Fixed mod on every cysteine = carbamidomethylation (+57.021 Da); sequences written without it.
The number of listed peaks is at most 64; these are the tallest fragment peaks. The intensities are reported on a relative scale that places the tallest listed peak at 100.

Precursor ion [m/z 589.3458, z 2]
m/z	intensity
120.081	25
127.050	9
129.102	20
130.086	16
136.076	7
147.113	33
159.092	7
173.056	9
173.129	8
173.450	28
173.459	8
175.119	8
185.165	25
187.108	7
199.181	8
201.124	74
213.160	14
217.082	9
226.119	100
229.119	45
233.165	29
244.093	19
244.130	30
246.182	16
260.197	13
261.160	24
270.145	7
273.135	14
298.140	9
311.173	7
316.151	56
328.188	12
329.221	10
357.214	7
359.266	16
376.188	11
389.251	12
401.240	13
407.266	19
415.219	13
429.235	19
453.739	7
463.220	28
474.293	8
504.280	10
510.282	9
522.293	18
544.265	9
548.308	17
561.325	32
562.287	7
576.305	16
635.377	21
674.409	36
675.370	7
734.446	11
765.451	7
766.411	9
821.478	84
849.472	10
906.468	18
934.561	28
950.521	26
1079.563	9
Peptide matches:
1. GSVIFLSDLVK: 0.99
Modified residues: none | Chemical formula: C55H92N12O16 | Precursor error: +1.4 ppm | Share of listed intensity explained: 50% | Backbone bonds with an ion: 8 of 10 | Protein match: Hypoxanthine phosphoribosyltransferase (hpt, D5RFY7) | Organism: Fusobacterium nucleatum | Measured neutral mass: 1176.677 Da | Order not shown by the fragments: G1-V3
Ions assigned:
120.081	25	imm(F)
127.050	9	b2-H2O+
129.102	20	y1-H2O+
130.086	16	y1-NH3+
136.076	7	?
147.113	33	y1+
159.092	7	?
173.056	9	?
173.129	8	?
173.450	28	?
173.459	8	?
175.119	8	?
185.165	25	?
187.108	7	?
199.181	8	?
201.124	74	?
213.160	14	?
217.082	9	?
226.119	100	b3-H2O+
229.119	45	?
233.165	29	?
244.093	19	?
244.130	30	b3+
246.182	16	y2+
260.197	13	?
261.160	24	?
270.145	7	?
273.135	14	?
298.140	9	int. LSD-H2O
311.173	7	?
316.151	56	int. LSD
328.188	12	int. DLV
329.221	10	a4+
357.214	7	b4+
359.266	16	y3+
376.188	11	?
389.251	12	?
401.240	13	?
407.266	19	?
415.219	13	int. SDLV
429.235	19	int. LSDL
453.739	7	?
463.220	28	int. FLSD
474.293	8	y4+
504.280	10	b5+
510.282	9	?
522.293	18	?
544.265	9	?
548.308	17	?
561.325	32	y5+
562.287	7	?
576.305	16	?
635.377	21	?
674.409	36	y6+
675.370	7	?
734.446	11	?
765.451	7	?
766.411	9	?
821.478	84	y7+
849.472	10	?
906.468	18	?
934.561	28	y8+
950.521	26	?
1079.563	9	?
Probably co-isolated: VETDVLDFLK (2+, m/z 589.82): b2+ 229.119, y2+ 260.197, y3+ 407.266, y4+ 522.293, b5+ 544.265, y5+ 635.377, y6+ 734.446, y7+ 849.472, y8+ 950.521, y9+ 1079.563

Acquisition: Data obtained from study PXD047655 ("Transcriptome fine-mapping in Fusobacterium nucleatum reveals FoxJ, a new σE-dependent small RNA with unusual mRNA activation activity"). Derived from Fusobacterium nucleatum subsp. nucleatum ATCC 23726. Protease for the digest: trypsin. The spectra come from Orbitrap Fusion, and fragmentation was by HCD.